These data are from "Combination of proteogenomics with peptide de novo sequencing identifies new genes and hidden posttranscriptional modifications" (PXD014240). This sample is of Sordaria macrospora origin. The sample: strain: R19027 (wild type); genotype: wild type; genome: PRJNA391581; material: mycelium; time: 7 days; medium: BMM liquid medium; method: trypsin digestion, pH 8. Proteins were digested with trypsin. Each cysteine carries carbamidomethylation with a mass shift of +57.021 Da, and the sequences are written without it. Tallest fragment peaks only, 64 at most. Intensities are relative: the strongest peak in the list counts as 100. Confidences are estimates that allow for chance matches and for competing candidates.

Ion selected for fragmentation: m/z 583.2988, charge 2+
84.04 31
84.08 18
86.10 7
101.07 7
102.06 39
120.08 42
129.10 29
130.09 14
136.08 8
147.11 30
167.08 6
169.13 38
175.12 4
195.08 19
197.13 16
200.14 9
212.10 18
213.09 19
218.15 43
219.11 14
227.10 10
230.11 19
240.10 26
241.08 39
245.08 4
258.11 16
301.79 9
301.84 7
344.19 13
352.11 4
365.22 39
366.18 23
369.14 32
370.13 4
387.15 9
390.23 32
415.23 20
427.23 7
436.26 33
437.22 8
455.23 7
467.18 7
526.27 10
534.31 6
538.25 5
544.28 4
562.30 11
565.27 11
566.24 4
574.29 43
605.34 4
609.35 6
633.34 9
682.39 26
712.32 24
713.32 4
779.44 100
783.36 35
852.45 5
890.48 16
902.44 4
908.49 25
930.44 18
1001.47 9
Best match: QEEPVFAFAK
Confidence: confident, 99%
Elemental formula: C55H80N12O16 | Calculated monoisotopic mass: 1164.5815 Da | Precursor error: +1.3 ppm | Explained intensity: 86% | Bonds covered: 7 of 9 | Precursor neutral mass: 1164.583 Da | Residues whose order the peaks leave open: Q1-E2, V5-F6
Assigned peaks:
147.11  y1
218.15  y2
365.22  y3
436.26  y4
682.39  y6
779.44  y7
390.23  y7 2+
908.49  y8
258.11  b2
387.15  b3
129.10  y1-H2O
130.09  y1-NH3
200.14  y2-H2O
890.48  y8-H2O
240.10  b2-H2O
241.08  b2-NH3
369.14  b3-H2O
370.13  b3-NH3
467.18  b4-NH3
565.27  b5-H2O
566.24  b5-NH3
712.32  b6-H2O
713.32  b6-NH3
783.36  b7-H2O
930.44  b8-H2O
1001.47  b9-H2O
101.07  a1
230.11  a2
574.29  precursor-H2O 2+
169.13  int PV-CO
197.13  int PV
219.11  int FA
227.10  int EP
344.19  int PVF
366.18  int FAF
415.23  int PVFA
437.22  int FAFA
562.30  int PVFAF
633.34  int PVFAFA
84.04  Imm-E-H2O
84.08  Imm-K-NH3
102.06  Imm-E
120.08  Imm-F